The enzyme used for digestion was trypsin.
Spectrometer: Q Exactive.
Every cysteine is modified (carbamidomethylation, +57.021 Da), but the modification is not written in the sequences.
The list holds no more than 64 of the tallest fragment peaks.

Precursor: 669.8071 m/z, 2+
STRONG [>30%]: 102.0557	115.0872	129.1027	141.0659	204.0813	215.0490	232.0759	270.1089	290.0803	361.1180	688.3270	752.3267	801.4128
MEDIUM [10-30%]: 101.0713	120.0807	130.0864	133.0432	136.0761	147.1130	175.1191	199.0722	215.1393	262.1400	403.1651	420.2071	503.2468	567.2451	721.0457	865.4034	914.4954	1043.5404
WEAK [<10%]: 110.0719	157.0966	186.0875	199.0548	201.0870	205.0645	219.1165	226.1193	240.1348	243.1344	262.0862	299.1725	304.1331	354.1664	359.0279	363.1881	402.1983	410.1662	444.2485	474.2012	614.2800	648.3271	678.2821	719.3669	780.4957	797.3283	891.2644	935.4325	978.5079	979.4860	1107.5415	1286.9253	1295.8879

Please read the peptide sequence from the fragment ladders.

The precursor ion at m/z 669.8071 carries charge 2+, so its neutral mass is 1337.600 Da.

y series, read from the C-terminus, beginning at water plus a proton (19.018):
y1 147.1130: +128.0952 = K
y2 262.1400: +115.0270 = D
y3 363.1881: +101.0481 = T
y4 420.2071: +57.0190 = G
y5 567.2451: +147.0380 = M(+15.99)
y7 752.3267: +185.0816 = a gap (could be A + N, or G + Q, in either order)
y8 865.4034: +113.0767 = L/I
y10 1107.5415: +242.1381 = a gap (could be E + L/I, or K + N, in either order)
MH+ - last y ion: 231.07 = a gap (could be A + C(+57.02), in either order)

b ions, from the N-terminus, starting at a proton (1.007):
b2 232.0759: +231.0686 = a gap (could be A + C(+57.02), in either order)
b3 361.1180: +129.0421 = E
b4 474.2012: +113.0832 = L/I

That gives [231.0686 Da]ELL[185.0816 Da]M[Oxidation]GTDK; these steps do not settle the rest. Each L may be isoleucine.

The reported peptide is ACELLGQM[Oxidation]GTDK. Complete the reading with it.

231.0686: AC[Carbamidomethyl], 231.068 by calculation
185.0816: GQ, 185.080 by calculation
The peptide's calculated mass is 1337.596 Da.

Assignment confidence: 99%
Peak assignments: y(1) +K = 147.1130; y(2) +D = 262.1400; y(3) +T = 363.1881; y(4) +G = 420.2071; y(5) +M[Oxidation] = 567.2451; y(7) +GQ = 752.3267; y(8) +L = 865.4034; y(10) +EL = 1107.5415; b(2) +AC = 232.0759; b(3) +E = 361.1180; b(4) +L = 474.2012; y(1)-H2O = 129.1027; y(1)-NH3 = 130.0864; y(4)-H2O = 402.1983; y(5)-CH4SO = 503.2468; y(6)-NH3 = 678.2821; y(7)-CH4SO = 688.3270; y(8)-CH4SO = 801.4128; y(9)-CH4SO = 914.4954; y(10)-CH4SO = 1043.5404; a(2) = 204.0813; internal LGQ = 299.1725; internal CEL = 403.1651; immonium Q = 101.0713; immonium E = 102.0557; immonium C(cam) = 133.0432